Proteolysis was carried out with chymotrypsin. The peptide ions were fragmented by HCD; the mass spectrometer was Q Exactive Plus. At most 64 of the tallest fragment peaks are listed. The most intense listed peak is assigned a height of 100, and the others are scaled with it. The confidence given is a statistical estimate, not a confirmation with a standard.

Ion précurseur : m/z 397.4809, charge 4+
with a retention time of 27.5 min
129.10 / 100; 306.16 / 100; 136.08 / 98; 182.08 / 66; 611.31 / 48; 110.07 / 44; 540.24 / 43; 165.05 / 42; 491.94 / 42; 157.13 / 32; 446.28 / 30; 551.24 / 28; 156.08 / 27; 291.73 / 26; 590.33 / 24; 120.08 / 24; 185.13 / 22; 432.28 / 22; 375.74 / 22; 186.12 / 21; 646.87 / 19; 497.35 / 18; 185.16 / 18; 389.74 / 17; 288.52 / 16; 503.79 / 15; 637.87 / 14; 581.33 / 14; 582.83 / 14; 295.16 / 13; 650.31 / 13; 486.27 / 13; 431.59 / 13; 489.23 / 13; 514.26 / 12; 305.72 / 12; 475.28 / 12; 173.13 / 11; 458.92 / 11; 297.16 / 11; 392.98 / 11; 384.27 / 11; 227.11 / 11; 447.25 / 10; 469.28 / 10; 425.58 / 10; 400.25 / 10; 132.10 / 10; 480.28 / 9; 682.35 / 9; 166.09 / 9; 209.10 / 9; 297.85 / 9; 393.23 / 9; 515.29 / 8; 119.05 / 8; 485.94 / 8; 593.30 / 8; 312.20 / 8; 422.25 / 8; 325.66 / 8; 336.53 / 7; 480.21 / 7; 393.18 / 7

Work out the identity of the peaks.
y1 +Y = 182.08, y2 +L = 295.16, y4 +GK = 480.28, y5 +T = 581.33, y9^2 = 489.23, y12^3 +RKI = 458.92, y13^3 +V = 491.94, b4 = 497.35, b5^2 +I = 305.72, b8^2 +SGH = 446.28, b8^3 = 297.85, b9^2 +D = 503.79, b11^2 +TG = 582.83, b12^2 +K = 646.87, b12^3 = 431.59, b13^3 +L = 469.28, b12-H2O^2 = 637.87, a2 = 185.16, prec-H2O^4 = 392.98, internal VRK = 384.27, internal TGKL = 400.25, Imm-H = 110.07, Imm-Y = 136.08, prec-H2O^4+i = 393.23

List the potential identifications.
{"LVRKISGHDTGKLY": 0.99}

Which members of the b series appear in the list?
b4, b5, b8, b9, b11, b12 and b13.